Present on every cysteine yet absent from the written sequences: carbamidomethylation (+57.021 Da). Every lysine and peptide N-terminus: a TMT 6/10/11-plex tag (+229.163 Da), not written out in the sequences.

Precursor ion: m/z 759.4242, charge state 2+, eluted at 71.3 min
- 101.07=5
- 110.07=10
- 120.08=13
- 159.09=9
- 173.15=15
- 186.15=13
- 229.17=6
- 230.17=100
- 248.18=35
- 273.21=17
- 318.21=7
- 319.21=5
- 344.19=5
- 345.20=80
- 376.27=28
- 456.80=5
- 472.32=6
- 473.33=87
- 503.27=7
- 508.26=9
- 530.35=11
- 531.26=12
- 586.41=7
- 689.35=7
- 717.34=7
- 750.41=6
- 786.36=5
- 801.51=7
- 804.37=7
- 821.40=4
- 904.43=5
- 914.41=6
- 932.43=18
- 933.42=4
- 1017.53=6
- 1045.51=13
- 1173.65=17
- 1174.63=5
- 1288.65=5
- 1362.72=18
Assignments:
m/z 376.27: y(1) +K
m/z 473.33: y(2) +P
m/z 586.41: y(3) +L
m/z 801.51: y(5) +SQ
m/z 1173.65: y(8) +GEW
m/z 345.20: b(1) +N[Deamidated]
m/z 531.26: b(3) +GE
m/z 717.34: b(4) +W
m/z 804.37: b(5) +S
m/z 932.43: b(6) +Q
m/z 1045.51: b(7) +L
m/z 786.36: b(5)-H2O
m/z 914.41: b(6)-H2O
m/z 503.27: a(3)
m/z 689.35: a(4)
m/z 904.43: a(6)
m/z 750.41: prec-H2O 2+
m/z 101.07: immonium Q
m/z 159.09: immonium W
m/z 230.17: tag ion
Rank 1: N[Deamidated]GEWSQLPK (99%)
Calculated monoisotopic mass: 1516.8291 Da
Error: +3.1 ppm
Backbone bonds with an ion: 7 of 8
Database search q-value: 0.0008
Measured neutral mass: 1516.834 Da
Residues the ladder does not order: G2-E3

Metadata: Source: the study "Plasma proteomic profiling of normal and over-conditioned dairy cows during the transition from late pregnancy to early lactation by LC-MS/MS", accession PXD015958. The sample originates from Bos taurus. Conditions of this sample: strain: Holstein; material: blood plasma. The protease used was trypsin. Tandem mass spectra were obtained on Q Exactive Plus.